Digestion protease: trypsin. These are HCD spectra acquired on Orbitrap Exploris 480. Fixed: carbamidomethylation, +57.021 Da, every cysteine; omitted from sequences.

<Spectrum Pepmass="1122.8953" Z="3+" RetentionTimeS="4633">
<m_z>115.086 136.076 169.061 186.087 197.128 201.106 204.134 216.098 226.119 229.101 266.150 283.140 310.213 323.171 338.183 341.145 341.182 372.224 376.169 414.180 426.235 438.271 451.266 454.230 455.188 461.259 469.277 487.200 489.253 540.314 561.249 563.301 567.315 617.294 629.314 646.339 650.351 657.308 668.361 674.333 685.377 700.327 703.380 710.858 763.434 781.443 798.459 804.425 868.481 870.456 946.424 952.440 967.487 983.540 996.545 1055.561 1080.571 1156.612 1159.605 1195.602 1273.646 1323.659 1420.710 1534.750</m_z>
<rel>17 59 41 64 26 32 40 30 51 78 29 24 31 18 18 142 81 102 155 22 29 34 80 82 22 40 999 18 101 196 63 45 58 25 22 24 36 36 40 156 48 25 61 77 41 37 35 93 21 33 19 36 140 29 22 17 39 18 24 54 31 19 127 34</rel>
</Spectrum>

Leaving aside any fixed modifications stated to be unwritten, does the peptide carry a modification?
None.

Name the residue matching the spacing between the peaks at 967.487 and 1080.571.
A residue mass of 113.084, that of leucine or isoleucine (L/I), matches the observed gap of 113.084.

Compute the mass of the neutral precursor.
3365.664 Da, calculated as (m/z − 1.00728) × 3.

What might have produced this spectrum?
GQPMFLPVIQETLSQYNPQDIYTYAPPAGK
Confidence: confident, 99%
Also possible: none

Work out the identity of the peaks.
[(204.134, "y(2) +GK"), (372.224, "y(4) +PA"), (469.277, "y(5) +P"), (540.314, "y(6) +A"), (703.380, "y(7) +Y"), (804.425, "y(8) +T"), (967.487, "y(9) +Y"), (1080.571, "y(10) +I"), (1195.602, "y(11) +D"), (1323.659, "y(12) +Q"), (1420.710, "y(13) +P"), (710.858, "y(13)^2"), (1534.750, "y(14) +N"), (186.087, "b(2) +GQ"), (283.140, "b(3) +P"), (414.180, "b(4) +M"), (561.249, "b(5) +F"), (674.333, "b(6) +L"), (870.456, "b(8) +PV"), (983.540, "b(9) +I"), (169.061, "b(2)-NH3"), (657.308, "b(6)-NH3"), (646.339, "a(6)"), (197.128, "internal PV"), (201.106, "internal PM-CO"), (216.098, "internal SQ"), (226.119, "internal QP"), (229.101, "internal PM"), (266.150, "internal APP"), (310.213, "internal LPV"), (323.171, "internal PPAG"), (341.145, "internal PQD"), (376.169, "internal PMF"), (438.271, "internal PVIQ"), (454.230, "internal PQDI"), (455.188, "internal NPQD"), (489.253, "internal PMFL"), (567.315, "internal PVIQE"), (617.294, "internal PQDIY"), (668.361, "internal PVIQET"), (685.377, "internal PMFLPV"), (136.076, "imm. Y")]

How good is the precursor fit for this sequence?
m/z calculated: 1122.8953. Resulting error: 0.0 ppm.